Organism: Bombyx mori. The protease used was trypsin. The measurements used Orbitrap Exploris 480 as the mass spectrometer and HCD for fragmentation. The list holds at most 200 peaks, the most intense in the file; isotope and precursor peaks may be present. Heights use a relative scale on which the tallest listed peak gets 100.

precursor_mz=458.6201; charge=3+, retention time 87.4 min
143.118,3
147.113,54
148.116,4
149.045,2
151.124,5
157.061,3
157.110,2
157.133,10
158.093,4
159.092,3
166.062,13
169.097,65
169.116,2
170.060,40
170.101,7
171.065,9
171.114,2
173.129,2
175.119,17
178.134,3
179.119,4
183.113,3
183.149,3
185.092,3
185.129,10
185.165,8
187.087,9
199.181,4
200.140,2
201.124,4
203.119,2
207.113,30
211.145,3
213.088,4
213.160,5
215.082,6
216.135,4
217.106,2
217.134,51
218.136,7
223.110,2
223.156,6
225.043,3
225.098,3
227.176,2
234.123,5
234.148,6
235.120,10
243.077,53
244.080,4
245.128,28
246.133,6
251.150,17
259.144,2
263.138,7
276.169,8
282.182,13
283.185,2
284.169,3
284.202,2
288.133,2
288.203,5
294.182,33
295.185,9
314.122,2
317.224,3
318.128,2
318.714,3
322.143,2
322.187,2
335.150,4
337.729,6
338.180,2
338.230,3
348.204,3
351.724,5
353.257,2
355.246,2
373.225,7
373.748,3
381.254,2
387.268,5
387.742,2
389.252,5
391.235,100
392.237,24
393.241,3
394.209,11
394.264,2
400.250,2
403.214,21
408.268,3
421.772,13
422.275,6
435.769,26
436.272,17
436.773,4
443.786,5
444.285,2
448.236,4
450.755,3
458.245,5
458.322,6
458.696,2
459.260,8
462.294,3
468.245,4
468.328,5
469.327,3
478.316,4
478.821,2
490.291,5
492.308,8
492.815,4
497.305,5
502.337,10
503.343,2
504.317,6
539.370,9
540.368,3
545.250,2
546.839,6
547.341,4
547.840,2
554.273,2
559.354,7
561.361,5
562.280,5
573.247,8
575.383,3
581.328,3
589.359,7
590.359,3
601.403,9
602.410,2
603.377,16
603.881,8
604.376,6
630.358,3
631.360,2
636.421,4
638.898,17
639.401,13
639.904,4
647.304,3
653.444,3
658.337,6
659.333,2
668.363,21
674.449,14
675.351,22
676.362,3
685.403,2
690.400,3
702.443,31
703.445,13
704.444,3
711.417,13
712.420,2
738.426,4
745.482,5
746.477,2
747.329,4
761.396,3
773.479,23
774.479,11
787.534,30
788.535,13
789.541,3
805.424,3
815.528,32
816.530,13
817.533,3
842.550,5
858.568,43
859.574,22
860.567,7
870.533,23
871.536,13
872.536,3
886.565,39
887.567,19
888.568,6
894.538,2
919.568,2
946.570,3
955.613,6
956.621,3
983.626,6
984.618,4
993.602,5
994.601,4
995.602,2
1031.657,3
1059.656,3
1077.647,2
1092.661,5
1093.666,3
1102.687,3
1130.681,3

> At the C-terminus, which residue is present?
K (lysine).

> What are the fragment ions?
391.235: y3, 169.097: b2, 147.113: y1, 294.182: y2, 435.769: b8^2+, 392.237: y3 13C, 870.533: b8, 436.272: b8^2+ 13C, 638.898: y11^2+, 603.377: y10^2+, 871.536: b8 13C, 639.401: y11^2+ 13C, 282.182: b3, 295.185: y2 13C, 276.169: y2-H2O, 603.881: y10^2+ 13C, 492.308: b9^2+, 170.101: b2 13C, 373.225: y3-H2O, 546.839: y9^2+, 504.317: y4, 983.626: b9, 1092.661: y9, 468.328: int(LVVR), 993.602: y8, 490.291: int(VRPH), 497.305: y8^2+, 148.116: y1 13C, 994.601: y8 13C, 547.341: y9^2+ 13C, 636.421: b6, 436.773: b8^2+ 13C2, 639.904: y11^2+ 13C2, 738.426: y6, 872.536: b8 13C2, 348.204: int(PHI), 469.327: int(LVVR) 13C, 1093.666: y9 13C, 318.714: b6^2+, 393.241: y3 13C2, 381.254: b4, 353.257: a4, 894.538: y7, 355.246: int(VVR), 283.185: b3 13C, 547.840: y9^2+ 13C2, 995.602: y8 13C2

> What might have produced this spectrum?
PALVVRPHIPFK
Conf.: secure, 99%